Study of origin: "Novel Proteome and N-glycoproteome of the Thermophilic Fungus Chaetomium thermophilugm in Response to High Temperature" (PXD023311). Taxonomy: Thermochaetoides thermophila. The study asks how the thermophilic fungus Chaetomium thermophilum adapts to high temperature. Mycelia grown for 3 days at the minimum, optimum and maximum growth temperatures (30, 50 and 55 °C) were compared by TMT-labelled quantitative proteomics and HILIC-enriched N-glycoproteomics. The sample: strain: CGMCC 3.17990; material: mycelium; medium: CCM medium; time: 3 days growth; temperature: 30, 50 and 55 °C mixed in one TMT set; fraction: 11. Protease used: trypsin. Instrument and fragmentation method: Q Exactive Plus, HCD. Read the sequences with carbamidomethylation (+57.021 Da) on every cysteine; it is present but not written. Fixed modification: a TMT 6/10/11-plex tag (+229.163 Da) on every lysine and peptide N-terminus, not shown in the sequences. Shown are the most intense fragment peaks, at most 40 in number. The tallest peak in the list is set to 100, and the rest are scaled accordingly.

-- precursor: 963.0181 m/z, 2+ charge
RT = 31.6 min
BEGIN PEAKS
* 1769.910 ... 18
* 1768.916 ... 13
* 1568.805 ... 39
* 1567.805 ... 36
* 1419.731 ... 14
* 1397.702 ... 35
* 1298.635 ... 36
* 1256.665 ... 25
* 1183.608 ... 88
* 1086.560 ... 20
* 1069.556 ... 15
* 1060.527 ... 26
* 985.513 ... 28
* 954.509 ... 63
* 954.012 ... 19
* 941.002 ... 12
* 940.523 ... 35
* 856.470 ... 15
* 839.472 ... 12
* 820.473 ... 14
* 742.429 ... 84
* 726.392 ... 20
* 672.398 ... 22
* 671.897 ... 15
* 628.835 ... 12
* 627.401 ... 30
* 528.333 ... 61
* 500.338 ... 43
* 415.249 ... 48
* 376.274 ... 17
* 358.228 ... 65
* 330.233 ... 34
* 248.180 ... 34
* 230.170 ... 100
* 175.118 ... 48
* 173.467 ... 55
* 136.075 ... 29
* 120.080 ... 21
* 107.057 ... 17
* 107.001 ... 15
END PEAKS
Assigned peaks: {"175.118": "y1 +R", "726.392": "y6", "839.472": "y7 +L", "940.523": "y8 +T", "1069.556": "y9 +E", "1183.608": "y10 +N", "1298.635": "y11 +D", "1397.702": "y12 +V", "1567.805": "y14 +GI", "358.228": "b1 +Q", "415.249": "b2 +G", "528.333": "b3 +I", "627.401": "b4 +V", "742.429": "b5 +D", "856.470": "b6 +N", "985.513": "b7 +E", "1086.560": "b8 +T", "1256.665": "b10 +LG", "1419.731": "b11 +Y", "330.233": "a1", "500.338": "a3", "954.012": "parent-H2O 2+", "954.509": "parent-NH3 2+", "120.080": "Imm-F", "136.075": "Imm-Y", "230.170": "cleaved tag", "1568.805": "y14 isotope"}
Peptide: QGIVDNETLGYFLAR (confident, 99%)
Mods: only the fixed ones
Chemical formula: C84[13C]4H138N21[15N]O26
Error: -2.1 ppm
Explained intensity: 80%
Bond coverage: 12 of 14
Measured neutral mass: 1924.022 Da
Residues whose order the peaks leave open: F12-A14